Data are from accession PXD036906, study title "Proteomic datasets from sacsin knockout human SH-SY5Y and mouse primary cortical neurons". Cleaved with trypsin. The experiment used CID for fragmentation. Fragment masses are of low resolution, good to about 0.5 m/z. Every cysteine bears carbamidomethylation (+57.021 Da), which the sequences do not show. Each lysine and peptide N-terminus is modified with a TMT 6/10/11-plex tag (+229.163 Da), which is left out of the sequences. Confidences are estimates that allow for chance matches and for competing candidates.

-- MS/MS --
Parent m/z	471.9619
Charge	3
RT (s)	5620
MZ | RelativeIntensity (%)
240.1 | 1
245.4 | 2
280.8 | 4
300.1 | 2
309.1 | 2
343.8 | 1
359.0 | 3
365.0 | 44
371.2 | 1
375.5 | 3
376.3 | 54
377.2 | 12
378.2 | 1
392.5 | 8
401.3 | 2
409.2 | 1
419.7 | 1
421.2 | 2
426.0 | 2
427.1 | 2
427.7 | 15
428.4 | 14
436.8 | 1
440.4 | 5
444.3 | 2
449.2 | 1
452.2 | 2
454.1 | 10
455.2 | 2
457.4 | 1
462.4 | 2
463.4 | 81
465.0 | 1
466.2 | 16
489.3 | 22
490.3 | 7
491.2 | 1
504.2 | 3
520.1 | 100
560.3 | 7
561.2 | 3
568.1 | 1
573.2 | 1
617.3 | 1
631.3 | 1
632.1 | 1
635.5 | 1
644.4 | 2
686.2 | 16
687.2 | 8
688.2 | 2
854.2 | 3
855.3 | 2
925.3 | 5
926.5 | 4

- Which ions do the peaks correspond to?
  {"376.3": "y1", "489.3": "y2", "560.3": "y3", "280.8": "y3^2", "365.0": "y5^2", "444.3": "b2", "686.2": "b4", "854.2": "b6", "427.7": "b6^2", "925.3": "b7", "463.4": "b7^2", "520.1": "b8^2", "454.1": "b7-H2O^2", "466.2": "p-H2O^3", "377.2": "y1 M+1", "490.3": "y2 M+1", "561.2": "y3 M+1", "687.2": "b4 M+1", "855.3": "b6 M+1"}

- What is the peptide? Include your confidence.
  VDELPAALK (prob. 0.99)

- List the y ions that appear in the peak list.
  y1, y2, y3 and y5.

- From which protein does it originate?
  Protein GOLM2 (Golm2, Q6P2L7), residues 261 to 269.

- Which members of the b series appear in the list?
  b2, b4, b6, b7 and b8.

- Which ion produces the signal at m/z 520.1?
  What appears at m/z 520.1 is b8^2, namely the first 8 residues (VDELPAAL), charge 2+.